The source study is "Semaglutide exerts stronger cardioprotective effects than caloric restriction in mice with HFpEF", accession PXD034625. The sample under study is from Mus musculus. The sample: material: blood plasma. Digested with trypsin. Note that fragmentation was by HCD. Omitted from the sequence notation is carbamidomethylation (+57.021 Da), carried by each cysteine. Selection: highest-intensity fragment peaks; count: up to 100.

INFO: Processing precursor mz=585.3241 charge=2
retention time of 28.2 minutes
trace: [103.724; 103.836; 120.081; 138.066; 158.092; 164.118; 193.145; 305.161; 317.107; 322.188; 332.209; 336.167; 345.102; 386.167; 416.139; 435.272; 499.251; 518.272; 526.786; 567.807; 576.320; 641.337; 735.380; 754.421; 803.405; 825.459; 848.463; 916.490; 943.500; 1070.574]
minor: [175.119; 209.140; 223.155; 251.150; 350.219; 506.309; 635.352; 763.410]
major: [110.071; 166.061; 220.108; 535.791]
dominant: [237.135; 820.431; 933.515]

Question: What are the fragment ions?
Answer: immonium H at 110.071 | immonium F at 120.081 | y1-NH3 at 158.092 | y1 at 175.119 | a2 at 209.140 | int HL-CO at 223.155 | b2 at 237.135 | int HL at 251.150 | y2-NH3 at 305.161 | y2 at 322.188 | b3-H2O at 332.209 | b3 at 350.219 | int GQEA at 386.167 | y3 at 435.272 | y4 at 506.309 | b5-NH3 at 518.272 | y9-H2O++ at 526.786 | y9++ at 535.791 | precursor-H2O++ at 576.320 | y5 at 635.352 | b7 at 735.380 | y6 at 763.410 | y7-NH3 at 803.405 | y7 at 820.431 | b8 at 848.463 | y8-NH3 at 916.490 | y8 at 933.515 | y9 at 1070.574

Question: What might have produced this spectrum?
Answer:
  VHLGQEAIFR 0.99

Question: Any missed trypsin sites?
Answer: No missed sites.

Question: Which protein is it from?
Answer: Alpha-1B-glycoprotein (A1bg, Q19LI2), residues 431 to 440.